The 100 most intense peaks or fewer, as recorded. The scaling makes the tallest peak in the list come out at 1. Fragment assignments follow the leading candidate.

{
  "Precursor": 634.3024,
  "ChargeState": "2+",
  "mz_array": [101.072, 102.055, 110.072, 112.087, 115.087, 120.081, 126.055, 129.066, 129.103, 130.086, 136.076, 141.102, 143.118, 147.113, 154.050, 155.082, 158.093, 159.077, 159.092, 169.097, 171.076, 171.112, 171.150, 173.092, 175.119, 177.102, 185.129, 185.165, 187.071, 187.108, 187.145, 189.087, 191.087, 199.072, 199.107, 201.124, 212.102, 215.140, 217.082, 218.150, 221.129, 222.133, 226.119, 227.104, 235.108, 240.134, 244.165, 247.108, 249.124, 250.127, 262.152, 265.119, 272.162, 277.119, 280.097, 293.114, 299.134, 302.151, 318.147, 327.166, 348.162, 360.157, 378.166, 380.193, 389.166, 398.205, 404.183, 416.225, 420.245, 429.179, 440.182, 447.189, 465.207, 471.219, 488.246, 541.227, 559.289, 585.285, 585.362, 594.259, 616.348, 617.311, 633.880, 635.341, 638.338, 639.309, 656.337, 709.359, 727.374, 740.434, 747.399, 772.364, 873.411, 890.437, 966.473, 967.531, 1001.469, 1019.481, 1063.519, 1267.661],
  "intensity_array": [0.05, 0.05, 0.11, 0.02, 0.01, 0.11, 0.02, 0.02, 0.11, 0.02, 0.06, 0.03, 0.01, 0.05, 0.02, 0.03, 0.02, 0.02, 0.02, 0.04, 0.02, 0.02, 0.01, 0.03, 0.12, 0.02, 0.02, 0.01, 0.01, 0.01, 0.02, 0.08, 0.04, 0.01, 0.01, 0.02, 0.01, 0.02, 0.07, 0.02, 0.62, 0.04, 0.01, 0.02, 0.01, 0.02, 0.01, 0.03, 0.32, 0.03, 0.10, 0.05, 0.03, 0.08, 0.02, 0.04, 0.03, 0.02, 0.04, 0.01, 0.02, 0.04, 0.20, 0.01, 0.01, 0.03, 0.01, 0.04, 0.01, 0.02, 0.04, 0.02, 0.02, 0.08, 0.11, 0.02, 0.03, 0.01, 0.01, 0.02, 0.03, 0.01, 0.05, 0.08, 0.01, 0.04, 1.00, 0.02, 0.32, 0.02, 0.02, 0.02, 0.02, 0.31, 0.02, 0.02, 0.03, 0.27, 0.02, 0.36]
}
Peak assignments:
  175.12 y1
  262.15 y2
  488.25 y4
  559.29 y5
  656.34 y6
  727.37 y7
  890.44 y8
  1019.48 y9
  249.12 b2
  378.17 b3
  541.23 b4
  158.09 y1-NH3
  471.22 y4-NH3
  639.31 y6-NH3
  709.36 y7-H2O
  873.41 y8-NH3
  1001.47 y9-H2O
  360.16 b3-H2O
  594.26 b5-H2O
  221.13 a2
  141.10 internal-AP-CO
  169.10 internal-AP
  189.09 internal-ES-CO
  199.07 internal-ES-H2O
  199.11 internal-PE-CO
  217.08 internal-ES
  227.10 internal-PE
  235.11 internal-YA
  240.13 internal-APA
  265.12 internal-EY-CO
  277.12 internal-FE
  293.11 internal-EY
  440.18 internal-FEY
  102.06 imm. E
  112.09 imm. R-NH3
  120.08 imm. F
  136.08 imm. Y
  222.13 a2 13C
  250.13 b2 13C
Suggested sequence: TFEYAPAPESR (99%)
PTMs: none; Formula: C57H82N14O19; Monoisotopic mass: 1266.5881 Da; Precursor error: +1.7 ppm; Share of listed intensity explained: 71%; From protein: Aldehyde dehydrogenase AldA (aldA, A0ABY3YZF7); Residues: 2-12; Observed mass: 1266.590 Da

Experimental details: Sample source (organism): Streptomyces rimosus subsp. rimosus. Conditions of this sample: material: cells. Protein digestion was performed with trypsin. The measurements were made on Q Exactive HF. Fragment peaks have been charge-reduced to 1+ wherever their charge could be determined.